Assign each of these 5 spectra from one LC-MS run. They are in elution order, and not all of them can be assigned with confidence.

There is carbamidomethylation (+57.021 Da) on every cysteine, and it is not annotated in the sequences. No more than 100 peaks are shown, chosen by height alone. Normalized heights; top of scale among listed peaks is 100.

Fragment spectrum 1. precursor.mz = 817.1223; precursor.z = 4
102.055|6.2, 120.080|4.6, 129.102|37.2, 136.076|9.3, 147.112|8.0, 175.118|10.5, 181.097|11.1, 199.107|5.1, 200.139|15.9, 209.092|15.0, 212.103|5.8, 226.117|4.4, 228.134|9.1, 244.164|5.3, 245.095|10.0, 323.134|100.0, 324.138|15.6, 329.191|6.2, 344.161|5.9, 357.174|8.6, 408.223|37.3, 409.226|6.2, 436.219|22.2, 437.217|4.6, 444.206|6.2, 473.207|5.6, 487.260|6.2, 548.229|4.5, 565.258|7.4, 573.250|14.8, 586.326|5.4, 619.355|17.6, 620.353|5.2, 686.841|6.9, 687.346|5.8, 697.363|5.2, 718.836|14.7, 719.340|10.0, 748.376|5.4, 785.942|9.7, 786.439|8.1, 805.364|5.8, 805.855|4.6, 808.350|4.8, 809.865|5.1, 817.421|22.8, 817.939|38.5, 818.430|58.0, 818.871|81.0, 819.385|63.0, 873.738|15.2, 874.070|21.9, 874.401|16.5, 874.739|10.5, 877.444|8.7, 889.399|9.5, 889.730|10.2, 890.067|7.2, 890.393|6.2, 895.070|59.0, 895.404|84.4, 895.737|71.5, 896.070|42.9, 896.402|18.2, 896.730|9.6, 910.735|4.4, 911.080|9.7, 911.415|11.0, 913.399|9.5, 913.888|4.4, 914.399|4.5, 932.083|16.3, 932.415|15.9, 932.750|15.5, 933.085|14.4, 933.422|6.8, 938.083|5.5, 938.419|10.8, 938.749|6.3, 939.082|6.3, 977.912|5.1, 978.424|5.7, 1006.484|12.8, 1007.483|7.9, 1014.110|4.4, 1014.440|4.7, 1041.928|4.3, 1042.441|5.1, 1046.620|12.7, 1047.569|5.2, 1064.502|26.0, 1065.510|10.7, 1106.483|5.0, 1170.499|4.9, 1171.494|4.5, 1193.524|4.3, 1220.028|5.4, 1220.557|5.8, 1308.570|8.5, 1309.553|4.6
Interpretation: EPNLEPM[Oxidation]VEKQESENSCNKEEEPVFTR (99%)
Mods: oxidation on M7
Mass error: +1.5 ppm
Explained intensity: 39%
Bonds covered: 10 of 26
Peaks accounted for: 102.055 = a1, 120.080 = immonium F, 175.118 = y1, 199.107 = a2, 209.092 = b2-H2O, 323.134 = b3-H2O, 324.138 = b3-H2O iso1, 344.161 = int(PM[Oxidation]V), 357.174 = int(NLE), 436.219 = b4-H2O, 473.207 = int(EPM[Oxidation]V), 565.258 = b5-H2O, 619.355 = y5, 805.364 = y13²⁺, 877.444 = y7, 895.070 = y22³⁺, 895.404 = y22³⁺ iso1, 895.737 = y22³⁺ iso2, 896.070 = y22³⁺ iso3, 913.399 = y15²⁺, 938.083 = y23³⁺, 938.419 = y23³⁺ iso1, 938.749 = y23³⁺ iso2, 939.082 = y23³⁺ iso3, 977.912 = y16²⁺, 1006.484 = y8, 1007.483 = y8 iso1, 1170.499 = y19²⁺

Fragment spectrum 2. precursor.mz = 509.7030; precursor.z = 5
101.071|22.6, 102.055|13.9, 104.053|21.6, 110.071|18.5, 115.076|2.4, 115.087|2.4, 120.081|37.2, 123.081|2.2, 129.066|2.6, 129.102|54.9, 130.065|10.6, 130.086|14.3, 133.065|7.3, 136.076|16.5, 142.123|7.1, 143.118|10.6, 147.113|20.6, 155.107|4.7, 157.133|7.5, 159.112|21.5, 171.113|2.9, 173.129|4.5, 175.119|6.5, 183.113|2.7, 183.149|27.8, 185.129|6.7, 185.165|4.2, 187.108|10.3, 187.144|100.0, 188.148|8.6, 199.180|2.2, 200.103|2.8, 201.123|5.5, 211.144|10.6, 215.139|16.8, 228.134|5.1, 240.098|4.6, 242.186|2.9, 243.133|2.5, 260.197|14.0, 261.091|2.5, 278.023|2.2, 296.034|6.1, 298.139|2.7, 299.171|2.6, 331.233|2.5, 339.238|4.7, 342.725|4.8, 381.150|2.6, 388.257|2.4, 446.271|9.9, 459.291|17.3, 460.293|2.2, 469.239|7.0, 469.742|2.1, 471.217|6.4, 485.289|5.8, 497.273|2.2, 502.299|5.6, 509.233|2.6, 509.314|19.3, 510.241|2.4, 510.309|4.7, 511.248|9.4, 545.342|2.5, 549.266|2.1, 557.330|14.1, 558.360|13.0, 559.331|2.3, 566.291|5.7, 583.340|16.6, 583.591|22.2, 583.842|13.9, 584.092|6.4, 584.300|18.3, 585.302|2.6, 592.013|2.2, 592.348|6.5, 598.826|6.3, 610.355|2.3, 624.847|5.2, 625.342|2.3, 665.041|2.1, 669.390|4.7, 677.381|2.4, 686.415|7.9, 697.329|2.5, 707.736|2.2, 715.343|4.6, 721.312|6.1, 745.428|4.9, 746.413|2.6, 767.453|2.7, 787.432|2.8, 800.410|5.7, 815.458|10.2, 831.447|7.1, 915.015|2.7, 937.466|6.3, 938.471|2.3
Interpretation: TIPIKYPLKEIVVIHQDPEALK (99%)
Mods: none
Mass error: +2.3 ppm
Explained intensity: 42%
Bonds covered: 10 of 21
Peaks accounted for: 101.071 = immonium Q, 102.055 = immonium E, 110.071 = immonium H, 129.102 = y1-H2O, 130.086 = y1-NH3, 136.076 = immonium Y, 147.113 = y1, 187.144 = a2, 188.148 = a2 iso1, 215.139 = b2, 242.186 = y2-H2O, 260.197 = y2, 298.139 = int(PEA), 331.233 = y3, 339.238 = int(PIK), 381.150 = int(HQD), 469.239 = y8²⁺, 469.742 = y8²⁺ iso1, 502.299 = int(PIKY), 557.330 = y5, 592.348 = b10²⁺, 610.355 = y16³⁺, 624.847 = y11²⁺, 800.410 = y7, 915.015 = y16²⁺, 937.466 = y8, 938.471 = y8 iso1

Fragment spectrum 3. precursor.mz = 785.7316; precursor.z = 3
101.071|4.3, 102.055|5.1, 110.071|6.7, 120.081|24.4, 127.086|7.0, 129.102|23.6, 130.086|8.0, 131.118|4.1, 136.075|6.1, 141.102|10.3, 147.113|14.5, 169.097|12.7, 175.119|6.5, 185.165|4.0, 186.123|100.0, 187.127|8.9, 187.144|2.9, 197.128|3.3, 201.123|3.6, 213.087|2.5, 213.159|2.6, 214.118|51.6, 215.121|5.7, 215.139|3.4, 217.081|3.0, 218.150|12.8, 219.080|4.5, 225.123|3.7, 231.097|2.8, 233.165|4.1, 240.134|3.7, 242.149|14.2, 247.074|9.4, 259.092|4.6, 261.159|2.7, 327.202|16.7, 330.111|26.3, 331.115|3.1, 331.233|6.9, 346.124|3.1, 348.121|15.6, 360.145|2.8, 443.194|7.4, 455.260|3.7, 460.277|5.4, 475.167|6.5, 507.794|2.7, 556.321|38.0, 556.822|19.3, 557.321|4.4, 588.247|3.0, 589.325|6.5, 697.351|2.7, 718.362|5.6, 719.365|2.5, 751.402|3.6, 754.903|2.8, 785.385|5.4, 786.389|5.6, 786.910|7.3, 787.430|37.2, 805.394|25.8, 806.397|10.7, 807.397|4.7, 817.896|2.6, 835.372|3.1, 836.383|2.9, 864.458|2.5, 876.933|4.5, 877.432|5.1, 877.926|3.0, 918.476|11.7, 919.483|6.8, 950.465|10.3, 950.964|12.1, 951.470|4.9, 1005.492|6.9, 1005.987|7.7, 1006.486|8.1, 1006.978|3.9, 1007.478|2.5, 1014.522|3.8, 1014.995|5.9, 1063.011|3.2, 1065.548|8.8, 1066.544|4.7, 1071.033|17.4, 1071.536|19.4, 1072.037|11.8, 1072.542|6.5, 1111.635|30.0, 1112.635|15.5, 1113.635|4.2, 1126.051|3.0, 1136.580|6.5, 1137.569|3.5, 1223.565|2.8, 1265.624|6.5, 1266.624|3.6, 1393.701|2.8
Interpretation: NVLQFTEEKEAFISEEEIAK picked at isotope +1 (90%)
Mods: none
Explained intensity: 61%
Bonds covered: 15 of 19
Peaks accounted for: 101.071 = immonium Q, 102.055 = immonium E, 120.081 = immonium F, 129.102 = y1-H2O, 130.086 = y1-NH3, 147.113 = y1, 185.165 = int(VL-CO), 186.123 = a2, 187.127 = a2 iso1, 201.123 = y2-NH3, 213.087 = int(TE-H2O), 213.159 = int(VL), 214.118 = b2, 215.121 = b2 iso1, 217.081 = int(SE), 218.150 = y2, 231.097 = int(TE), 233.165 = int(FI-CO), 242.149 = int(LQ), 259.092 = int(EE), 261.159 = int(FI), 327.202 = b3, 331.233 = y3, 346.124 = int(SEE), 455.260 = b4, 460.277 = y4, 475.167 = int(SEEE), 589.325 = y5, 718.362 = y6, 719.365 = y6 iso1, 805.394 = y7, 806.397 = y7 iso1, 807.397 = y7 iso2, 817.896 = y14-NH3²⁺, 876.933 = y15²⁺, 877.432 = y15²⁺ iso1, 918.476 = y8, 919.483 = y8 iso1, 950.465 = y16²⁺, 950.964 = y16²⁺ iso1, 951.470 = y16²⁺ iso2, 1005.492 = y17-H2O²⁺, 1005.987 = y17-H2O²⁺ iso1, 1006.486 = y17-H2O²⁺ iso2, 1065.548 = y9, 1066.544 = y9 iso1, 1071.033 = y18²⁺, 1071.536 = y18²⁺ iso1, 1072.037 = y18²⁺ iso2, 1072.542 = y18²⁺ iso3, 1136.580 = y10, 1265.624 = y11, 1266.624 = y11 iso1

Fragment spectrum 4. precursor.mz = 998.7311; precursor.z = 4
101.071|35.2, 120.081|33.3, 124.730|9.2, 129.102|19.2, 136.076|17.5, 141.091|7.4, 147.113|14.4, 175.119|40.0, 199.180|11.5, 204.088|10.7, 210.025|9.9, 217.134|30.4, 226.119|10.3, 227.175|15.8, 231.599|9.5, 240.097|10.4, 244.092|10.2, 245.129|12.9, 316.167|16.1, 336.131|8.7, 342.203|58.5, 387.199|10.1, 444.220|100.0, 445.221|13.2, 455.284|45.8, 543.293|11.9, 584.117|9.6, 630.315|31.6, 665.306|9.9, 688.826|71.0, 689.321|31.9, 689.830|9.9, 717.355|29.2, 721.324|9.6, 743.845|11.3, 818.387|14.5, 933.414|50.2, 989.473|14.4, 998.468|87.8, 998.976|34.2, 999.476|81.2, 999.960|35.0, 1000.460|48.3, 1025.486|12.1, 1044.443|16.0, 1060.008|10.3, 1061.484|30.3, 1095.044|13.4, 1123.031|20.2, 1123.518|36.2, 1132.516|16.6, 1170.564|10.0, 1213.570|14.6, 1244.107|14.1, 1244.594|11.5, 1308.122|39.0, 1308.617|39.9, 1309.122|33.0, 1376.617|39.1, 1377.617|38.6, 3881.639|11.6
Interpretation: ILDILGETCKSEPVKEESSELEQPFAQDTSSVGPDR picked at isotope +1 (70%); ILDILGETCKSEPVKEESSELEQ[Deamidated]PFAQDTSSVGPDR (20%)
The extra dalton could be deamidation or an isotope peak.
Peaks accounted for for the leading candidate: 101.071 = immonium Q, 120.081 = immonium F, 175.119 = y1, 199.180 = a2, 217.134 = int(PF-CO), 226.119 = int(QP), 227.175 = b2, 244.092 = int(QD), 245.129 = int(PF), 316.167 = int(PFA), 342.203 = b3, 387.199 = y3, 444.220 = y4, 445.221 = y4 iso1, 455.284 = b4, 543.293 = y5, 630.315 = y6, 688.826 = y13²⁺, 717.355 = y7, 743.845 = y14-H2O²⁺, 818.387 = y8, 933.414 = y9, 1025.486 = y19²⁺, 1044.443 = y10-NH3, 1061.484 = y10, 1123.031 = b20²⁺, 1132.516 = y11, 1170.564 = b21-H2O²⁺, 1244.107 = b22²⁺, 1308.122 = b23²⁺, 1308.617 = b23²⁺ iso1, 1309.122 = b23²⁺ iso2, 1376.617 = y13, 1377.617 = y13 iso1

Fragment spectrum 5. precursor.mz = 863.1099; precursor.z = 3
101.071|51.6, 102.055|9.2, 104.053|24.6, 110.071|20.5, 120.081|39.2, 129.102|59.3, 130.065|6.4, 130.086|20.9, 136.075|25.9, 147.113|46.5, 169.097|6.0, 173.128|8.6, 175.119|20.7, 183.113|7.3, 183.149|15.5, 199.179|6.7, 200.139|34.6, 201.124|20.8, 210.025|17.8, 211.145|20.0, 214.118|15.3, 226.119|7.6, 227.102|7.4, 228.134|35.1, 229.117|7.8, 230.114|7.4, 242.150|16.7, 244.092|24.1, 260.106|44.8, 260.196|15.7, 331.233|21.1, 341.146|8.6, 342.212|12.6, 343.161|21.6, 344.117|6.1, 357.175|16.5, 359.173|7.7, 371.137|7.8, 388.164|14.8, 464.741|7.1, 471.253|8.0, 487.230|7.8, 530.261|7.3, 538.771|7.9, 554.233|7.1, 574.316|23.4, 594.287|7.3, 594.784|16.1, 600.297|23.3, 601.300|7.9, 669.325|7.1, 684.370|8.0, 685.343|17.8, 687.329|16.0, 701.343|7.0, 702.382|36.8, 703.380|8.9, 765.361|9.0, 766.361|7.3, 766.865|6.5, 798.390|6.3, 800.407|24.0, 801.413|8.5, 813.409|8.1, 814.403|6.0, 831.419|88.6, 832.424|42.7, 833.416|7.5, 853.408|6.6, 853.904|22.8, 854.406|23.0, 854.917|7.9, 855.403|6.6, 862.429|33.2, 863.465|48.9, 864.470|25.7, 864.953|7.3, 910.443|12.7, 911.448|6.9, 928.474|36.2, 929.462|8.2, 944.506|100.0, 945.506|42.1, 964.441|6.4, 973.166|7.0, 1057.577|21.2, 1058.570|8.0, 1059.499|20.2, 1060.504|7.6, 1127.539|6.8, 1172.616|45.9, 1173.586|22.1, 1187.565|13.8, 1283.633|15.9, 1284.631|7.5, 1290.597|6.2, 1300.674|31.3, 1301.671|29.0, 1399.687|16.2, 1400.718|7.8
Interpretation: VNKEESLQMQVQDILEQNEALK picked at isotope +1 (90%)
Mods: none
Explained intensity: 70%
Bonds covered: 19 of 21
Peaks accounted for: 101.071 = immonium Q, 102.055 = immonium E, 104.053 = immonium M, 129.102 = y1-H2O, 130.086 = y1-NH3, 147.113 = y1, 173.128 = int(SL-CO), 183.113 = int(SL-H2O), 200.139 = int(QV-CO), 201.124 = int(SL), 214.118 = b2, 228.134 = int(QV), 229.117 = int(DI), 242.150 = int(LQ), 244.092 = int(QD), 260.106 = int(QM), 260.196 = y2, 331.233 = y3, 342.212 = b3, 343.161 = int(VQD), 357.175 = int(QDI), 359.173 = int(MQV), 388.164 = int(QMQ), 464.741 = b8²⁺, 471.253 = b4, 487.230 = int(QMQV), 530.261 = b9²⁺, 574.316 = y5, 594.287 = b10²⁺, 594.784 = b10²⁺ iso1, 600.297 = b5, 601.300 = b5 iso1, 669.325 = b6-H2O, 684.370 = y6-H2O, 685.343 = y6-NH3, 687.329 = b6, 702.382 = y6, 703.380 = y6 iso1, 765.361 = b13²⁺, 800.407 = b7, 801.413 = b7 iso1, 813.409 = y7-H2O, 831.419 = y7, 832.424 = y7 iso1, 910.443 = b8-H2O, 911.448 = b8-H2O iso1, 928.474 = b8, 944.506 = y8, 945.506 = y8 iso1, 1057.577 = y9, 1059.499 = b9, 1060.504 = b9 iso1, 1172.616 = y10, 1187.565 = b10, 1283.633 = y11-NH3, 1284.631 = y11-NH3 iso1, 1300.674 = y11, 1301.671 = y11 iso1

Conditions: The sample under study is from Homo sapiens. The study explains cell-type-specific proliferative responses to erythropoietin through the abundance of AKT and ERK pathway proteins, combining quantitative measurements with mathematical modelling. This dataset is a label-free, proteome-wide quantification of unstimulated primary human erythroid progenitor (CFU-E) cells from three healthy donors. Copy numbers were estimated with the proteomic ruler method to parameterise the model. Sample conditions: strain: primary erythroid progenitor (CFU-E) cells; material: whole cell lysate; clinical group: healthy donor; treatment: unstimulated, growth factor deprived; method: label-free LC-MS/MS, Q Exactive. Proteolysis was carried out with trypsin. How were the ions fragmented? By HCD.